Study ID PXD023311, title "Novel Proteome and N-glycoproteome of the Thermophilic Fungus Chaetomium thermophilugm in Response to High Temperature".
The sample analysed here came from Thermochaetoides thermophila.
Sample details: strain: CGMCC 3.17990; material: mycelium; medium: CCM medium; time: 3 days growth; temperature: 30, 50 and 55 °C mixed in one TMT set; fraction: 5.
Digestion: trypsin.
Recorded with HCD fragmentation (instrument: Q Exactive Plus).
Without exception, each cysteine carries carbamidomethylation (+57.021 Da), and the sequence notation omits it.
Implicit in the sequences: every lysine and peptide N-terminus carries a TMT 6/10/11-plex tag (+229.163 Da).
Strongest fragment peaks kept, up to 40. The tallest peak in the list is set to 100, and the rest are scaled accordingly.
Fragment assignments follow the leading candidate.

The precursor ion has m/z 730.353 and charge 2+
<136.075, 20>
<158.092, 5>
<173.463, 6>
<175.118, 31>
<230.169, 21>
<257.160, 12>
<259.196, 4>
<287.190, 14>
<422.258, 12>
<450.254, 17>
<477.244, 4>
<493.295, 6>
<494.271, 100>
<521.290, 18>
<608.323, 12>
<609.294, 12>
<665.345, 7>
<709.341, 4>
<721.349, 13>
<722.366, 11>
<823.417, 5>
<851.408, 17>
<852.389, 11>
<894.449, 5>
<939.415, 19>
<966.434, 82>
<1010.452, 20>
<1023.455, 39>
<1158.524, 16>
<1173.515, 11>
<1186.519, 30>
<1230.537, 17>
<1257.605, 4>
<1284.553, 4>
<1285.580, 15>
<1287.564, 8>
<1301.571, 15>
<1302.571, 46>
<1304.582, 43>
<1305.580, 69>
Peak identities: imm. Y = 136.075 | y1-17 = 158.092 | y1 = 175.118 | tag ion = 230.169 | y2-17 = 257.160 | a1 = 259.196 | b1 = 287.190 | a2 = 422.258 | b2 = 450.254 | y4-17 = 477.244 | a3 = 493.295 | y4 = 494.271 | b3 = 521.290 | b4 = 608.323 | y5 = 609.294 | b5 = 665.345 | parent-18^2 = 721.349 | b6 = 722.366 | a7 = 823.417 | b7 = 851.408 | y8 = 852.389 | y9 = 939.415 | b8 = 966.434 | y10 = 1010.452 | b9 = 1023.455 | a10 = 1158.524 | y11 = 1173.515 | b10 = 1186.519 | b11 = 1285.580
Proposed peptide: GYASGGEDGYVR
Reliability: 0.99
Also possible: none close
Monoisotopic mass: 1458.6942 Da
From protein: Eukaryotic translation initiation factor 3 subunit I (TIF34, G0S9H3)
Taxon: Chaetomium thermophilum
Observed mass: 1458.691 Da
Stretches of unproven order: none